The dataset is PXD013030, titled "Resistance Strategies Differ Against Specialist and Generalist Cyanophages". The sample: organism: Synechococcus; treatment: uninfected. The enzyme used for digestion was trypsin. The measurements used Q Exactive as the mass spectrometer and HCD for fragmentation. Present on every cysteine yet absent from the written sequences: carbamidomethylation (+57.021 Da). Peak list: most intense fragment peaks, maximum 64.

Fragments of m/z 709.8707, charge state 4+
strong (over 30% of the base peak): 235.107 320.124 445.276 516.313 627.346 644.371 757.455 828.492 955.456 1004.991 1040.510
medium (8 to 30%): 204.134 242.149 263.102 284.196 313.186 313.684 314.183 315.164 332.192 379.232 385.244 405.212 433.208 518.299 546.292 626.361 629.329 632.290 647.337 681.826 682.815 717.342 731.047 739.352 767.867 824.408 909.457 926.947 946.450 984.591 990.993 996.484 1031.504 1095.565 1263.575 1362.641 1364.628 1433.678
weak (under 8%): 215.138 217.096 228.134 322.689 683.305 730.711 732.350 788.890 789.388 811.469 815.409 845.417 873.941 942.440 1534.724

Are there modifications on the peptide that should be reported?
Yes. Modification entry: deamidation on N1.

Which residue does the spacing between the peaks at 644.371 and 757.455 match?
Peak-to-peak difference 113.084; matches leucine or isoleucine (L/I), residue mass 113.084.

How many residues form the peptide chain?
26 residues.

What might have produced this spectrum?
N(deam)FGLLTPIEQHHAETYGVALQALQGK (0.98)

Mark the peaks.
y2 = 204.134, LT internal = 215.138, GVA internal = 228.134, a2 = 235.107, LQ internal = 242.149, b2 = 263.102, GLL internal = 284.196, ALQ internal = 313.186, y3-H2O = 314.183, y3-NH3 = 315.164, b3 = 320.124, y6(2+) = 322.689, y3 = 332.192, y7(2+) = 379.232, GLLT internal = 385.244, a4 = 405.212, b4 = 433.208, y4 = 445.276, y5 = 516.313, a5 = 518.299, b5 = 546.292, y6-NH3 = 627.346, b6-H2O = 629.329, y6 = 644.371, b6 = 647.337, y20(3+) = 730.711, y20(3+) iso1 = 731.047, y7 = 757.455, y8-NH3 = 811.469, y8 = 828.492, b15(2+) = 845.417, b16(2+) = 926.947, b17-H2O(2+) = 946.450, b17(2+) = 955.456, y10 = 984.591, b18-NH3(2+) = 996.484, b18(2+) = 1004.991, b19-H2O(2+) = 1031.504, b19(2+) = 1040.510, y20(2+) = 1095.565

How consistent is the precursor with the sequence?
m/z calculated: 709.8712. Resulting error: -0.7 ppm.